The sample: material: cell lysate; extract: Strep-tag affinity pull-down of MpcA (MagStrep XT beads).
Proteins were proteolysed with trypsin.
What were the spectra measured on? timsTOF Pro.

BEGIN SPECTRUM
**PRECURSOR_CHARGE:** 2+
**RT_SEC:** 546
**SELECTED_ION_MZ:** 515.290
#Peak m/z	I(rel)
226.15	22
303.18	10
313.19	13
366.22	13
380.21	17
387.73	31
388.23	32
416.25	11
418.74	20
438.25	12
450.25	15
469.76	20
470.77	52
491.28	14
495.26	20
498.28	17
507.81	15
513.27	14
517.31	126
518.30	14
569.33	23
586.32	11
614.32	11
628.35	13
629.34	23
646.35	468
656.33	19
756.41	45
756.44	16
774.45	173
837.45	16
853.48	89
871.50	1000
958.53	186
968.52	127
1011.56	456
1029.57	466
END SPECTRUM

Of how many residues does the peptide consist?
Length: 9 residues.

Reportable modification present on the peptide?
No, none to report.

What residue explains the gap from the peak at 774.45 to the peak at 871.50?
Measured gap 97.05 versus residue mass 97.05: a match to proline (P).

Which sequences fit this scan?
1. ASPKETLQR	0.99

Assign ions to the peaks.
int PK 226.15; y2 303.18; int SPK 313.19; y6++ 387.73; y8-H2O++ 470.77; b5-H2O 495.26; b5 513.27; y4 517.31; int PKETL 569.33; a6 586.32; b6 614.32; y5-H2O 628.35; y5 646.35; y6-H2O 756.44; y6 774.45; b8-H2O 837.45; y7-H2O 853.48; y7 871.50; y8 958.53; p 1029.57

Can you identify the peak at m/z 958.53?
The ion y8 gives the peak at m/z 958.53; it corresponds to the last 8 residues (SPKETLQR), charge 1+.